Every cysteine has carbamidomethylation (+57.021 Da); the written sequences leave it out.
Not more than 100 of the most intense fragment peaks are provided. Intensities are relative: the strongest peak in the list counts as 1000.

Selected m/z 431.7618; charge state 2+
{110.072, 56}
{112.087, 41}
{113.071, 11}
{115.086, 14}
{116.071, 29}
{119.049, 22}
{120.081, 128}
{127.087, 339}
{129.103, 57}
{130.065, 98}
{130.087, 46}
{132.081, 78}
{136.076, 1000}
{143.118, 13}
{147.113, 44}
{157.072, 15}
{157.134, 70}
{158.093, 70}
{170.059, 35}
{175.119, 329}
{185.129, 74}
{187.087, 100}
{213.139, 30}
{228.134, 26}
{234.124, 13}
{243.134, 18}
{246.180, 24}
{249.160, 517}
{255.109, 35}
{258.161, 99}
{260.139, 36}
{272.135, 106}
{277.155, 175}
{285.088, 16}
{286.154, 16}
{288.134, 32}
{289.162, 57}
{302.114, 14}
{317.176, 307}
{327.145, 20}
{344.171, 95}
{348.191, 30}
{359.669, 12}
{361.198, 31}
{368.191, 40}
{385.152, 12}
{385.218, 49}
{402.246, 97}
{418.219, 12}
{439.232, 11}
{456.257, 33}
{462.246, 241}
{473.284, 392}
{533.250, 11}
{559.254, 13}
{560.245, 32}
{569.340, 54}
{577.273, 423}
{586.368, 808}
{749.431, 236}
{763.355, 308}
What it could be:
1. LYLALNR, 99%
Bonds covered: 6 of 6
Source protein: DUF4105 domain-containing protein (TPHV1_310011, A0A0B7GXR2)
Peak labels:
m/z 112.087: imm R-NH3
m/z 136.076: imm Y
m/z 157.134: int. LA-CO
m/z 158.093: y(1)-NH3+
m/z 175.119: y(1)+
m/z 185.129: int. LA
m/z 228.134: int. LN
m/z 249.160: a(2)+
m/z 272.135: y(2)-NH3+
m/z 277.155: b(2)+
m/z 289.162: y(2)+
m/z 348.191: int. YLA
m/z 385.218: y(3)-NH3+
m/z 402.246: y(3)+
m/z 456.257: y(4)-NH3+
m/z 473.284: y(4)+
m/z 569.340: y(5)-NH3+
m/z 586.368: y(5)+
m/z 749.431: y(6)+

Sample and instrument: Recorded for this sample: organism: Treponema pedis; material: cell pellet. The protein sample was treated with trypsin for digestion. The mass spectrometer was Q Exactive.